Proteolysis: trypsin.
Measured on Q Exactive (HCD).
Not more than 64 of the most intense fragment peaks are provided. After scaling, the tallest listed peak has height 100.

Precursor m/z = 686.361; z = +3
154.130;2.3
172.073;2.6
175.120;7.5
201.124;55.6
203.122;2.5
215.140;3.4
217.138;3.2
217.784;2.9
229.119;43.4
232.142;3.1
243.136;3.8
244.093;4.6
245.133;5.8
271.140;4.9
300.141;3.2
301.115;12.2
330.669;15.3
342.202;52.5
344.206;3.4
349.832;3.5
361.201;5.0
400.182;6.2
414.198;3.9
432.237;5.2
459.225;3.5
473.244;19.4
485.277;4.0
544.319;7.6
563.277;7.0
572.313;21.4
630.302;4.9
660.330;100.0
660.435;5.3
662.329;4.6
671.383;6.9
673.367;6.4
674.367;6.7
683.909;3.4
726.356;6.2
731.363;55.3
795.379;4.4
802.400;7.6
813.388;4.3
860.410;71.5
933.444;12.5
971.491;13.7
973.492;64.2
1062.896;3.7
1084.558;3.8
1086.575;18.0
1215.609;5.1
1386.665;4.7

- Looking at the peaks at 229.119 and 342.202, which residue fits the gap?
  Here the gap is 113.083, a match for leucine or isoleucine (L/I) with its residue mass of 113.084.

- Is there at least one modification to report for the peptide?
  The answer is no.

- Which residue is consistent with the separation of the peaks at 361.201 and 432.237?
  Gap of 71.036 observed, consistent with residue mass 71.037 for alanine (A).

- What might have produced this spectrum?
  1) DILMVVGNEIIEAPMAWR (near certain, 99%)

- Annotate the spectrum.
  int. GN = 172.07; y1 = 175.12; a2 = 201.12; int. EI-CO = 215.14; int. LM-CO = 217.14; b2 = 229.12; int. EI = 243.14; int. NE = 244.09; int. LM = 245.13; int. VGN = 271.14; int. APM = 300.14; int. GNE = 301.12; y5^2+ = 330.67; b3 = 342.20; y2 = 361.20; int. VGNE = 400.18; int. GNEI = 414.20; y3 = 432.24; b4 = 473.24; a5 = 544.32; y4 = 563.28; b5 = 572.31; y5 = 660.33; b6 = 671.38; y6 = 731.36; y7 = 860.41; b9 = 971.49; y8 = 973.49; b10 = 1084.56; y9 = 1086.58; y10 = 1215.61; y12 = 1386.67

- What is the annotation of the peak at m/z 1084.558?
  m/z 1084.558 is due to b10, that is, the first 10 residues (DILMVVGNEI), charge 1+.

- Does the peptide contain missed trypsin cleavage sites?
  None.

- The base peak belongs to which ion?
  The signal at m/z 660.330 is annotated y5: the last 5 residues (PMAWR), charge 1+.